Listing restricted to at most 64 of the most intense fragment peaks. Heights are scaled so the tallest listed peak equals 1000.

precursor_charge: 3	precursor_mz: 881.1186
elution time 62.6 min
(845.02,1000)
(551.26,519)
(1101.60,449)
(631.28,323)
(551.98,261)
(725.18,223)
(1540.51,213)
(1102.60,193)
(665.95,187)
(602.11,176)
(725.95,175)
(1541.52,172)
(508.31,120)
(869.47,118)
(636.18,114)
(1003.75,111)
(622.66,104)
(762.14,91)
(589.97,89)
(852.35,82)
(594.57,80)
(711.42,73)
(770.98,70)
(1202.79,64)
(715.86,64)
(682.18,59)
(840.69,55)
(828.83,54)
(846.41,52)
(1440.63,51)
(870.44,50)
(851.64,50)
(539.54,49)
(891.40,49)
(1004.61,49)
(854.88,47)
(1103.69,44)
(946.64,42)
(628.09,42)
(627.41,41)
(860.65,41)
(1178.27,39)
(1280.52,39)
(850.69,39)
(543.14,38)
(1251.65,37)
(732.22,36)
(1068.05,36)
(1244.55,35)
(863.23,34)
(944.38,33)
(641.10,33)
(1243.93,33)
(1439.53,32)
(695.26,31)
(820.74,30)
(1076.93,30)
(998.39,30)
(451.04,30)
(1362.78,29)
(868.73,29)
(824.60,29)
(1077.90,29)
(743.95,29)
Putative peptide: [TMTpro]-EAAADEWTTC[Carbamidomethyl]TPPTGLQGK[TMTpro]
Estimated probability: 0.99
PTMs: a TMTpro tag on the N-terminus, carbamidomethylation on C10 and a TMTpro tag on K19
Elemental formula: C102[13C]14H183N25[15N]4O38S
Monoisotopic mass: 2640.3351 Da
Error: -0.4 ppm
Backbone bonds with an ion: 8 of 18
Organism: Homo sapiens
Order taken from the database: E1-D5, W7-T8, P12-L16, G18-K19
Assignments: 551.26 is y8++; 1101.60 is y8+; 631.28 is b9-H2O++; 1540.51 is b11+; 1102.60 is y8+ isotope; 602.11 is y9++; 1541.52 is b11+ isotope; 508.31 is y2+; 636.18 is y3+; 1003.75 is b16++; 762.14 is b5+; 589.97 is b8++; 770.98 is b11++; 1202.79 is y9+; 891.40 is b6+; 1439.53 is b10+; 1362.78 is y10+

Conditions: Material from Homo sapiens was analysed. Protein cleavage by trypsin. Peptides were fragmented with CID and the spectra were recorded on Orbitrap Fusion Lumos. Fragment tolerance: 0.5 m/z.